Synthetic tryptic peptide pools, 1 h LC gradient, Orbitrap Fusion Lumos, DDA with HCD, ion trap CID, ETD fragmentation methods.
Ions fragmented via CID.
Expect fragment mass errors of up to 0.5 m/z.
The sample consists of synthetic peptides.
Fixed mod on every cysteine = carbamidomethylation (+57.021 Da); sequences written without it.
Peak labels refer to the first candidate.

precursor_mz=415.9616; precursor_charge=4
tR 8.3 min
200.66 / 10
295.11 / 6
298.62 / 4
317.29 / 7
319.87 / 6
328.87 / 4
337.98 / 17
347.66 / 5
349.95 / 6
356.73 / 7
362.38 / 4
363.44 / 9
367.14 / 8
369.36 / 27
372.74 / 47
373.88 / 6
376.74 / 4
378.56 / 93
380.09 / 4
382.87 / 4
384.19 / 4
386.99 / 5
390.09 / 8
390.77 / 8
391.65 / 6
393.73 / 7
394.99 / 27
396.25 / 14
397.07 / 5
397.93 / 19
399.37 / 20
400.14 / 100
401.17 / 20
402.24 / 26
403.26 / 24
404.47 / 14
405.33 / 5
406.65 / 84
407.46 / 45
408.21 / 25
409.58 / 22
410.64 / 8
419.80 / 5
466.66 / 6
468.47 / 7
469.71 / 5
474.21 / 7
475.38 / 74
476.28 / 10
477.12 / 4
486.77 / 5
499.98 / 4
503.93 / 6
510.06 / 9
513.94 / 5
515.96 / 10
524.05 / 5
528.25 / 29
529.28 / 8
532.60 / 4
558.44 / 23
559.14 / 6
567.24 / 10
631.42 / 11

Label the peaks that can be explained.
400.14 → y3
200.66 → y3(2+)
528.25 → y4
475.38 → b8(2+)
567.24 → b10(2+)
378.56 → b10(3+)
631.42 → b11(2+)
402.24 → b7-H2O(2+)
558.44 → b10-H2O(2+)
401.17 → y3+i
529.28 → y4+i

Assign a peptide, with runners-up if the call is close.
SHRSQPQQPSQPQR [secure, 99%]

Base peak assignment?
m/z 400.14: y3, the last 3 residues (PQR), charge 1+.

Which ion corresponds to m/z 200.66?
Identity of m/z 200.66: y3(2+) - the last 3 residues (PQR), charge 2+.

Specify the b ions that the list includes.
b8, b10 and b11.